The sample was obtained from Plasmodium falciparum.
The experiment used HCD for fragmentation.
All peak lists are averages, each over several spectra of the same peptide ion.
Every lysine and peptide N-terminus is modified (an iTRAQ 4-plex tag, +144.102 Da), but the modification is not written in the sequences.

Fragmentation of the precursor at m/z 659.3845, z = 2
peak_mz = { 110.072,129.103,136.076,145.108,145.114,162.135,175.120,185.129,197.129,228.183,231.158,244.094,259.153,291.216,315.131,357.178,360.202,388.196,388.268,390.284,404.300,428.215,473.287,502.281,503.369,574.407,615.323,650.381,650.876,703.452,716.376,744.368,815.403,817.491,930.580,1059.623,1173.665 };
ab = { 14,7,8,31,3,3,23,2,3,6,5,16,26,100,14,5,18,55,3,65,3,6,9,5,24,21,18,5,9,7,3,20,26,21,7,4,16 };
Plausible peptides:
- NEINEAIVK, 0.99
Modified residues: only the fixed ones; Explained intensity: 84%
Peak identities:
ion	m/z
y1	291.22
y2	390.28
b2	388.20
whole tag	145.11
b6	815.40
b1	259.15
y3	503.37
y4	574.41
y6	817.49
b5	744.37
b4	615.32
a2	360.20
int(NE)	244.09
int(NEA)	315.13
a3	473.29
prec-17^2+	650.88
y7	930.58
y5	703.45
int(INEA)	428.22
a1	231.16
prec-18^2+	650.38
int(EIN)	357.18
y8	1059.62
a5	716.38
int(AI)	185.13